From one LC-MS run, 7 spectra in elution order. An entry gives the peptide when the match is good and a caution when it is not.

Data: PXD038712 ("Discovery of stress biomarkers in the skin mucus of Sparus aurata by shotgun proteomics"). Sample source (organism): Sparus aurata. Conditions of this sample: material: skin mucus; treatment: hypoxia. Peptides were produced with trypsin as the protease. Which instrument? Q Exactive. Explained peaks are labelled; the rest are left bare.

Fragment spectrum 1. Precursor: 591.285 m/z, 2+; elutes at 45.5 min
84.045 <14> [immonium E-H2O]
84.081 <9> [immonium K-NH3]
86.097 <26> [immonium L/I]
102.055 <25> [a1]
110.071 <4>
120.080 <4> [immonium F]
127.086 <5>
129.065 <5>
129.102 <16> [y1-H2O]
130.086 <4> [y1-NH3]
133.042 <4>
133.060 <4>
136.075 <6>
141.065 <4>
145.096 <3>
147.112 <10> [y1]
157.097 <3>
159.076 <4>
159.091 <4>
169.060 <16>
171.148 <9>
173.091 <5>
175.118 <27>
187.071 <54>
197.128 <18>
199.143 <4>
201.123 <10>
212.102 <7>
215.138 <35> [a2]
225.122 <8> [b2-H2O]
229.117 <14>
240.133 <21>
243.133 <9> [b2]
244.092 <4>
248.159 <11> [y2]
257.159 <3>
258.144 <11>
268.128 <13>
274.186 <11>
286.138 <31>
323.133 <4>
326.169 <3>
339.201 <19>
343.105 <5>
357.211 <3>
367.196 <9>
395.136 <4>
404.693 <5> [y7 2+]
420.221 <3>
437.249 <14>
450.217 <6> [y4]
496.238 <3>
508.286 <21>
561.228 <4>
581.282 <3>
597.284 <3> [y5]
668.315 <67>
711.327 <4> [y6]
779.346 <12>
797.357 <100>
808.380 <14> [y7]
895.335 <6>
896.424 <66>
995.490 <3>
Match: EIEPNFSDTK with an M+2 precursor (confidence 0.95)
Backbone bonds with an ion: 7 of 9
Protein: Arpin (ARPIN, A0A671VZQ8)
Protein's organism: Sparus aurata

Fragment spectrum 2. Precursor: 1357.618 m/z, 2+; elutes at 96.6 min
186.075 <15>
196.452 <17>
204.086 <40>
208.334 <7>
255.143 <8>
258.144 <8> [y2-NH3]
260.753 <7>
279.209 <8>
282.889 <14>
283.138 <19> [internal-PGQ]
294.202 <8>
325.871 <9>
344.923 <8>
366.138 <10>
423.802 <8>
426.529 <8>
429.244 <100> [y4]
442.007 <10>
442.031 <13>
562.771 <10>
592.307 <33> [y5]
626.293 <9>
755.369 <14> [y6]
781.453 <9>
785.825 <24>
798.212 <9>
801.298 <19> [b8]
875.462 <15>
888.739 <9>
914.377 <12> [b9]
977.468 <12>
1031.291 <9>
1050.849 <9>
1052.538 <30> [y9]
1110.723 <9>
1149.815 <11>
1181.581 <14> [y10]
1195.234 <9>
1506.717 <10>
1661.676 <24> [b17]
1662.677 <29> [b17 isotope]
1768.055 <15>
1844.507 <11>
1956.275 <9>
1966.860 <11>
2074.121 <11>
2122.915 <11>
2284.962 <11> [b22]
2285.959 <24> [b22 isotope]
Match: MGGEAMSHLNSSSGSVEPSLYYPGQK with an M+1 precursor (confidence 0.90)
Backbone bonds with an ion: 7 of 25
Protein: Far upstream element-binding protein 3-like (LOC115581238, A0A671TP45)
Protein's organism: Sparus aurata

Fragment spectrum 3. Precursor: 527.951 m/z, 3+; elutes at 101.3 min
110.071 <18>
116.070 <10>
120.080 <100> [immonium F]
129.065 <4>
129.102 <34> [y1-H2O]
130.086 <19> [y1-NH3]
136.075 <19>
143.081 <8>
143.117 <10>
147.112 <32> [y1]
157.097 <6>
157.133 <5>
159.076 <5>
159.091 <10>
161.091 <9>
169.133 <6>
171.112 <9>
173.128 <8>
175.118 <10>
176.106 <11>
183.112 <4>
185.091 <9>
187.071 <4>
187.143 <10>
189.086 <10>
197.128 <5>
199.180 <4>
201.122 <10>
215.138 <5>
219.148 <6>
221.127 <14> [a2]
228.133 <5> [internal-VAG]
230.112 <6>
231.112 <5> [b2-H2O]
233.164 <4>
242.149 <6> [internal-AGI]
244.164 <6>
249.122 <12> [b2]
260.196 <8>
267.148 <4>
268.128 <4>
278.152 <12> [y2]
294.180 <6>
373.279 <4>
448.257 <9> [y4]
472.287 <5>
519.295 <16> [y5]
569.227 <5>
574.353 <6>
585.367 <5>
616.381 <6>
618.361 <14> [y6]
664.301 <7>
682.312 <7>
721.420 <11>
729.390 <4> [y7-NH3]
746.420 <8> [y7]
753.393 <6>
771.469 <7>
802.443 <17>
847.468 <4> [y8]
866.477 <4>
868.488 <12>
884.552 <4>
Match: FTISPSTTQVAGIMK with an M+1 precursor (confidence 0.99)
Backbone bonds with an ion: 8 of 14
Protein: F-actin-capping protein subunit alpha (CAPZA2, A0A671V8Q1)
Protein's organism: Sparus aurata

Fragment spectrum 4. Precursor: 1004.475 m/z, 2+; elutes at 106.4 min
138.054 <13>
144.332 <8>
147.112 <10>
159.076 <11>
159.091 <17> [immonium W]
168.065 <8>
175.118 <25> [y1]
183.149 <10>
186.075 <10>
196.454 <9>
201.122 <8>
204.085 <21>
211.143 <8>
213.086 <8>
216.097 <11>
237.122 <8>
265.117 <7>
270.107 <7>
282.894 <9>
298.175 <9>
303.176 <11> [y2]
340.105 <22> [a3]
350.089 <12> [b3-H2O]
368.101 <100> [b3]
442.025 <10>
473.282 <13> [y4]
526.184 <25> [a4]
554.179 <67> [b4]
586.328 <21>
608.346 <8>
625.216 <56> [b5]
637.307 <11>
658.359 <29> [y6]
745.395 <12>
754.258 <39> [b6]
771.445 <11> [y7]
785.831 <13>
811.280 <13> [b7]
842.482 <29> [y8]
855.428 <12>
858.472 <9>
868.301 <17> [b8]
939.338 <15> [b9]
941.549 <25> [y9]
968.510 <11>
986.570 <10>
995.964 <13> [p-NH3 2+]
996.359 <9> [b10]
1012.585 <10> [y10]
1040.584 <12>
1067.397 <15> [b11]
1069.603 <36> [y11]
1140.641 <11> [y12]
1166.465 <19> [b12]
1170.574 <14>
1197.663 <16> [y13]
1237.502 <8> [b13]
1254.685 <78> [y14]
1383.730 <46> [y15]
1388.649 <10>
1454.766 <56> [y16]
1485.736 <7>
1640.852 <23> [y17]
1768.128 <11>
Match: C(pyrocam)SHWAEGGAGAVALGQAVQR (confidence 0.70)

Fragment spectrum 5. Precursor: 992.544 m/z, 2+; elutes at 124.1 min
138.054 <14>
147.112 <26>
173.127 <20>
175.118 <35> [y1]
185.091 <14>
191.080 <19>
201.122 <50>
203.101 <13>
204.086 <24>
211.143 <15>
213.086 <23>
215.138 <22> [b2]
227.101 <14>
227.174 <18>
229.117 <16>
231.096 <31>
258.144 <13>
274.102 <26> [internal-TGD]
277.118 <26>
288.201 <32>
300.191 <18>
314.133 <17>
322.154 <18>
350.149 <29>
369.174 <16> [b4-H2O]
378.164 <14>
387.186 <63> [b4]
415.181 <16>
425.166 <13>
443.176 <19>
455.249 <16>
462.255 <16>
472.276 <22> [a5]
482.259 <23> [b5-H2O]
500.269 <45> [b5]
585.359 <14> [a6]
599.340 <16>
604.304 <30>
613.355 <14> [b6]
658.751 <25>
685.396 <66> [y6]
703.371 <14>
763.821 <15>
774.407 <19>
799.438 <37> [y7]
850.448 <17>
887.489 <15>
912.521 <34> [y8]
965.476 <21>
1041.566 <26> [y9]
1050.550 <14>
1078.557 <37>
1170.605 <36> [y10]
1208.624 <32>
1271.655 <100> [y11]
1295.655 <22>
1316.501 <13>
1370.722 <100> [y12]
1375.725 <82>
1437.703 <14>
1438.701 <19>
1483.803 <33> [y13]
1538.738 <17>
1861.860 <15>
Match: LTGDLIVTEELNPSQVVR with an M+1 precursor (confidence 0.99)
Backbone bonds with an ion: 11 of 17
Protein: Ubiquitin protein ligase E3 component n-recognin 4 (UBR4, A0A671TLH6)
Protein's organism: Sparus aurata

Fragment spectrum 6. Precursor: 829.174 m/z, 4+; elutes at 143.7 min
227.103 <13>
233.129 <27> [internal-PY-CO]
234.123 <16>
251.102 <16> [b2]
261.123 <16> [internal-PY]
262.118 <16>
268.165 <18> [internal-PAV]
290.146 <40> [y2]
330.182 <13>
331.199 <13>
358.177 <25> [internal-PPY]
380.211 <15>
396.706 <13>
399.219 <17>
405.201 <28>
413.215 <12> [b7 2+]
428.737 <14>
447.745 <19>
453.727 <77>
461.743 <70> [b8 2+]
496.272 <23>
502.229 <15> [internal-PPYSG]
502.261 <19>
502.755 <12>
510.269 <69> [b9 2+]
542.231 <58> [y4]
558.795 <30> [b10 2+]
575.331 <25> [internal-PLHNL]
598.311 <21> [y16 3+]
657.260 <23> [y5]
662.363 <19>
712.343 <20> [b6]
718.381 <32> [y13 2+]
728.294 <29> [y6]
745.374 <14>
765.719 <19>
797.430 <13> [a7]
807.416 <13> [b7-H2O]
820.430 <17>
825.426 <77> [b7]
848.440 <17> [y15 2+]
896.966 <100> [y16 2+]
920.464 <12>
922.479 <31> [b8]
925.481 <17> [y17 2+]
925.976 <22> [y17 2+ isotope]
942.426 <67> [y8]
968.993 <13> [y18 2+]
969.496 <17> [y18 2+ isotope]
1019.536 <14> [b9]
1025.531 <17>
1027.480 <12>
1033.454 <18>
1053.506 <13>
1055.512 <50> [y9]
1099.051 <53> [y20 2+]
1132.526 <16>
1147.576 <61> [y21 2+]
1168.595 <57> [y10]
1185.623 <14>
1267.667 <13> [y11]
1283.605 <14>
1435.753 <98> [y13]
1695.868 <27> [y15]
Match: YSPLHNLPPPPYSGPPYPAVLLLTADHDDR with an M+1 precursor (confidence 0.99)
Backbone bonds with an ion: 19 of 29
Protein: Prolyl endopeptidase (LOC115579481, A0A671VTG7)
Protein's organism: Sparus aurata

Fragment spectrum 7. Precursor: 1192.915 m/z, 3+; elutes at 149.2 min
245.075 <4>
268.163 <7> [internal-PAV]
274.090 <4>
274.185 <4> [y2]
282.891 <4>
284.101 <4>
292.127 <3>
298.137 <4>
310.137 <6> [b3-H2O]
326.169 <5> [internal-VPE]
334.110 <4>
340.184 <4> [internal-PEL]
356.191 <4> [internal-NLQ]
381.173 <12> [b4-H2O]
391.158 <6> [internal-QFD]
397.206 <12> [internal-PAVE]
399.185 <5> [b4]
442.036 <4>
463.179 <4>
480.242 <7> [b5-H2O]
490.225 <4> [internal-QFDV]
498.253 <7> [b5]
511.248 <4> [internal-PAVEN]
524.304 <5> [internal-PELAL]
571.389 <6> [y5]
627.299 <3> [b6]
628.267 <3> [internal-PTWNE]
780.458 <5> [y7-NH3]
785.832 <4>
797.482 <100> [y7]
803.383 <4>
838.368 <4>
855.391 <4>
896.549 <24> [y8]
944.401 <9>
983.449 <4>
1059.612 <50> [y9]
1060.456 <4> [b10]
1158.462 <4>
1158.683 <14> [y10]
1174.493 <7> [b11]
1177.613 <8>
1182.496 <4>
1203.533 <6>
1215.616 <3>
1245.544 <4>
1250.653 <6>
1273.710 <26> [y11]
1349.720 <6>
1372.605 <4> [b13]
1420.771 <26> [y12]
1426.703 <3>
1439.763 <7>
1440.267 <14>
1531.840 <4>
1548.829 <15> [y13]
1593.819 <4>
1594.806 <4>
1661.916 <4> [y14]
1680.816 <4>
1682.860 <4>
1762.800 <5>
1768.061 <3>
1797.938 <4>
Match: ETPAVENN(deam)GFNPTWNENLQFDVYVPELALVR (confidence 0.80); ETPAVEN(deam)NGFNPTWNENLQFDVYVPELALVR (confidence 0.15); ETPAVENNGFN(deam)PTWNENLQFDVYVPELALVR (confidence 0.05)
Too few site-determining ions to place the modification firmly.
Protein: Phosphoinositide phospholipase C (PLCD1, A0A671YCM3)
Protein's organism: Sparus aurata